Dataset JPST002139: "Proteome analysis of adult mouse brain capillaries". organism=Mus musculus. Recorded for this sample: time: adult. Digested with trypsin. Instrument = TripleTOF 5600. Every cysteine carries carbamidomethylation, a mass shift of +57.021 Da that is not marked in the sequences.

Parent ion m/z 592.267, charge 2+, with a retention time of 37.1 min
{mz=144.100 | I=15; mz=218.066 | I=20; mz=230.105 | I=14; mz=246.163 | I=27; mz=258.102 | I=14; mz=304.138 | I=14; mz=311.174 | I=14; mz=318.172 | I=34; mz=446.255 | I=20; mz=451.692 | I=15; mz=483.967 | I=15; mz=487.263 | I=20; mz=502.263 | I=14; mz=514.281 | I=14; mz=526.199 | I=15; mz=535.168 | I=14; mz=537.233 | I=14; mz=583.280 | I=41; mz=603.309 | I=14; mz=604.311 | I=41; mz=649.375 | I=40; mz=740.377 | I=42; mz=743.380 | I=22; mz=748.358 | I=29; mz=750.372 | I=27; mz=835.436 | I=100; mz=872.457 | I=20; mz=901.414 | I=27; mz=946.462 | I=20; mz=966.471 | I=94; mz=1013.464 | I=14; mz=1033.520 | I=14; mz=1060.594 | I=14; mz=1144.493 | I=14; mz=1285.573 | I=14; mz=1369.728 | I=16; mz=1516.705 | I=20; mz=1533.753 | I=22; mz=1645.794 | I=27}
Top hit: GCMGEAFLNGK 0.90
Chemical formula: C49H78N14O16S2; Calculated monoisotopic mass: 1182.5162 Da; Matched intensity: 29%; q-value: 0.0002; Protein match: Laminin subunit alpha-1 (Lama1, P19137); Location: 2277-2287; Precursor neutral mass: 1182.519 Da; Order not fixed by the main ion series: G1-C2, G4-E5, A6-L8, N9-K11
What each peak is: 318.172 -> y3+ +NGK, 649.375 -> y6+ +AFL, 835.436 -> y8+ +GE, 966.471 -> y9+ +M, 535.168 -> b5+